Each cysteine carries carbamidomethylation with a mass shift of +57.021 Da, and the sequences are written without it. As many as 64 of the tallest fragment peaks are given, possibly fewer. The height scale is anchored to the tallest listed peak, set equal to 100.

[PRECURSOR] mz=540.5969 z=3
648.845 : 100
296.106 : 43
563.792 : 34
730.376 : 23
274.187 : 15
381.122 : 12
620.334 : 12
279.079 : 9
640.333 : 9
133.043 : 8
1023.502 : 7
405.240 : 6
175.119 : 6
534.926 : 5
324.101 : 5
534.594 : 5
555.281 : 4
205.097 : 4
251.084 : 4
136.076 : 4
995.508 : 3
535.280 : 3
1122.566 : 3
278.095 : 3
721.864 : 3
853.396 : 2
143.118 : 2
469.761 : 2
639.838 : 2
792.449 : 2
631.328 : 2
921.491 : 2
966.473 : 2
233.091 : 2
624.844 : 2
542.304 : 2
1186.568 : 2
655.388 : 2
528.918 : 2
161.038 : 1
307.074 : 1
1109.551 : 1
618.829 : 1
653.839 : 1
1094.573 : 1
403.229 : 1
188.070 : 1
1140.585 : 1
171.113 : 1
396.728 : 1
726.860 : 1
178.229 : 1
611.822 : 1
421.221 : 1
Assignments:
- a1, 133.043
- imm. Y, 136.076
- internal GL-CO, 143.118
- internal GL, 171.113
- y1, 175.119
- y2, 274.187
- a2, 296.106
- b2, 324.101
- b3, 381.122
- y6-NH3++, 396.728
- y3, 403.229
- y6++, 405.240
- y7++, 469.761
- precursor-H2O+++, 534.594
- precursor-NH3+++, 534.926
- y8++, 535.280
- y4-NH3, 542.304
- y9-NH3++, 555.281
- y9++, 563.792
- y10-NH3++, 611.822
- y10++, 620.334
- y11-H2O++, 639.838
- y11-NH3++, 640.333
- y11++, 648.845
- y5-NH3, 655.388
- y12-NH3++, 721.864
- y12++, 730.376
- y6-NH3, 792.449
- y7-NH3, 921.491
- y9-NH3, 1109.551
Proposed sequence: CYGLGMEHLREVR
Reliability: near certain, 99%
Formula: C68H110N22O20S2
Precursor mass error: -1.2 ppm
Protein: Receptor tyrosine-protein kinase erbB-2 (ERBB2, P04626)
Organism: Homo sapiens
Measured neutral mass: 1618.769 Da
Specificity: one end was not made by the enzyme
Order not fixed by the main ion series: H8-R10

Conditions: Sample species: Homo sapiens. Conditions of this sample: material: ErbB2 immunoprecipitate, gel band. The sample was digested using trypsin. Instrument and fragmentation method: Orbitrap Fusion, HCD.